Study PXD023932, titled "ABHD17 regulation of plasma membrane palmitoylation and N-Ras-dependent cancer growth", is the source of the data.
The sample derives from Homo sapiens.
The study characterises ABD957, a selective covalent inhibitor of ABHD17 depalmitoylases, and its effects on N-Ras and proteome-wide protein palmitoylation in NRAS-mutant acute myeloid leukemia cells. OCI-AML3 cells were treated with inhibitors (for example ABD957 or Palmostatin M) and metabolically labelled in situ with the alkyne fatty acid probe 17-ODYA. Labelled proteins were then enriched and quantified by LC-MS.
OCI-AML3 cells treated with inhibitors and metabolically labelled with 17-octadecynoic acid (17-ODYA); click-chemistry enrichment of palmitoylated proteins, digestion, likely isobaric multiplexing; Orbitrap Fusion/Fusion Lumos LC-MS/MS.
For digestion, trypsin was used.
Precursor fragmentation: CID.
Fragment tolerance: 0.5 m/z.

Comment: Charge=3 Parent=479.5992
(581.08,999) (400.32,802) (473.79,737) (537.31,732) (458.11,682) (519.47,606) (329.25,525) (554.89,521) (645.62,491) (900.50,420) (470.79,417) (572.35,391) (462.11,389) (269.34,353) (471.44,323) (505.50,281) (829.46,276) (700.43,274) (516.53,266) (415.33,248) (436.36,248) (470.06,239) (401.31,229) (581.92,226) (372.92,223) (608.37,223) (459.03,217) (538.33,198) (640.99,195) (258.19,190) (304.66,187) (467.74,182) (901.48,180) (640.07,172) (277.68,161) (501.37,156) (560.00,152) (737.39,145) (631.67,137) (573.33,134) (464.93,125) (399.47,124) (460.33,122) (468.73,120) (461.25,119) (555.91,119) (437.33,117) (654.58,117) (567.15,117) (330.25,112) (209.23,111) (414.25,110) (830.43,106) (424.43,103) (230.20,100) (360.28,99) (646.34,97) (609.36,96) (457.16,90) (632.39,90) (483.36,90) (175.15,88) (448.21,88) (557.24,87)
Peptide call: [TMT6plex]-AISAQEAHAPGR
Est. probability: 99%
Mods: a TMT 6/10/11-plex tag on the N-terminus
Formula: C58[13C]4H102N19[15N]O19
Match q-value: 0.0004
Protein's organism: Homo sapiens
Observed mass: 1435.776 Da
Peak annotations: y1 (175.15), y3 (329.25), y4 (400.32), y5 (537.31), y5(2+) (269.34), y6 (608.37), y6(2+) (304.66), y7 (737.39), b2 (414.25), b3 (501.37), b4 (572.35), b5 (700.43), b6 (829.46), b6(2+) (415.33), b7 (900.50), b8(2+) (519.47), b9(2+) (554.89), b3-H2O (483.36), precursor-H2O(3+) (473.79), y4 isotope (401.31), y5 isotope (538.33), b4 isotope (573.33), y6 isotope (609.36), b6 isotope (830.43), b7 isotope (901.48)